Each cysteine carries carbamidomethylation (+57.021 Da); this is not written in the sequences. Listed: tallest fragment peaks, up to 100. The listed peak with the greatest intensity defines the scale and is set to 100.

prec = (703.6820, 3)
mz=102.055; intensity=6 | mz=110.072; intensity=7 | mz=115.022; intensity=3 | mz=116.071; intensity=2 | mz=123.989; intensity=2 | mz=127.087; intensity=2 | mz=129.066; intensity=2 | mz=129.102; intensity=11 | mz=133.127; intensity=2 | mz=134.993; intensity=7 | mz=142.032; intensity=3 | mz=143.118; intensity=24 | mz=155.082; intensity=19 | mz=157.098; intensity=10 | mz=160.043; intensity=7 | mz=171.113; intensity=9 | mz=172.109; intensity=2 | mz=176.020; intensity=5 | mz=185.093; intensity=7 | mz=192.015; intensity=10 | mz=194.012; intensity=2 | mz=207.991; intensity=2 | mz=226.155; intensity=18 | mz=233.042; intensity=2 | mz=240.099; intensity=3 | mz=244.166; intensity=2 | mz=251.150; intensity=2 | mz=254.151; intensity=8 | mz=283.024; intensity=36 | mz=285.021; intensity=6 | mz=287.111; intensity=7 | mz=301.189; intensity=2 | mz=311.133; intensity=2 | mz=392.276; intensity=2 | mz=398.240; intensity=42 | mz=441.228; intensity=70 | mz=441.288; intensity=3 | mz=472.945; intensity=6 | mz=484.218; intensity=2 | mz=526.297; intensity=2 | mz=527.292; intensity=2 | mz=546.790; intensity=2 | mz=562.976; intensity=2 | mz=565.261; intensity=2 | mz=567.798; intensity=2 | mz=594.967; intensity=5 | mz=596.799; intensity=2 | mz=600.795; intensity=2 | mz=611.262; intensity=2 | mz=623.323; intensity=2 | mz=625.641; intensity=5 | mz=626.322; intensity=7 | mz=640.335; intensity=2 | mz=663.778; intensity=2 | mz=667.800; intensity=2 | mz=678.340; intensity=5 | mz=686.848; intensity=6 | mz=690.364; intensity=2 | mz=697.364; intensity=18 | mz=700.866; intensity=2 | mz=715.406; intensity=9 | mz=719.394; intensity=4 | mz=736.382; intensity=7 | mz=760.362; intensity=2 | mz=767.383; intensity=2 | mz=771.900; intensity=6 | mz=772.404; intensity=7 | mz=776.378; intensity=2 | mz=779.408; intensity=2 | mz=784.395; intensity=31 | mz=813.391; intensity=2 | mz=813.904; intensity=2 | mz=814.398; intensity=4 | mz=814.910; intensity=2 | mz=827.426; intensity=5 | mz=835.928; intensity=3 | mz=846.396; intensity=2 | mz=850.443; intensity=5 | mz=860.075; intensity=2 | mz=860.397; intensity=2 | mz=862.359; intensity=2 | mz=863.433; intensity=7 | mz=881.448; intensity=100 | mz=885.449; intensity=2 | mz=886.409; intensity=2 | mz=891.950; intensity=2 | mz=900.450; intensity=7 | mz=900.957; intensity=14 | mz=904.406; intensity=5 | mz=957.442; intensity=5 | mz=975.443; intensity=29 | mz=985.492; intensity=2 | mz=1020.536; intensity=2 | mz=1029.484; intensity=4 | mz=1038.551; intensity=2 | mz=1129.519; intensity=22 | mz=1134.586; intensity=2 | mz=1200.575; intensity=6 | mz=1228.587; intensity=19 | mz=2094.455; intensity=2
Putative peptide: IKMEEESGAPGVPSGNGAPGPK
How sure: very high, 99%
Modified residues: none
Formula: C89H145N25O32S
Monoisotopic mass: 2108.0208 Da
Error: +1.6 ppm
From protein: Heterogeneous nuclear ribonucleoprotein M (HNRNPM, P52272)
Organism: Homo sapiens
Precursor neutral mass: 2108.024 Da
Order not fixed by the main ion series: I1-E6, S7-G8, P10-G11, G17-A18, P21-K22
Annotation: {"E immonium": 102.055, "int(PG-CO)": 127.087, "int(GA)": 129.066, "y1-H2O": 129.102, "int(PG)": 155.082, "int(GV)": 157.098, "int(PS)": 185.093, "y2-H2O": 226.155, "y2": 244.166, "int(PGV)": 254.151, "y3": 301.189, "y4": 398.240, "y10(2+)": 441.228, "int(PSGNGA)": 484.218, "y6": 526.297, "b11(2+)": 565.261, "y13(2+)": 567.798, "y7-NH3": 623.323, "y7": 640.335, "y8": 697.364, "b6": 760.362, "y9": 784.395, "y19-NH3(2+)": 860.397, "y10-H2O": 863.433, "y10": 881.448, "b8-H2O": 886.409, "b8": 904.406, "b9-H2O": 957.442, "b9": 975.443, "b11": 1129.519, "y13": 1134.586, "b12": 1228.587}

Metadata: Sample species: Homo sapiens. Conditions of this sample: material: cultured cells; method: SILAC triplex (light, medium, heavy), Q Exactive HCD DDA; mixed cell types: embryonic stem cells, embryonic stem cell-derived MSC, bone marrow-derived MSC; extract: chromatin-bound protein fraction; fraction: 3. How were the ions fragmented? By HCD.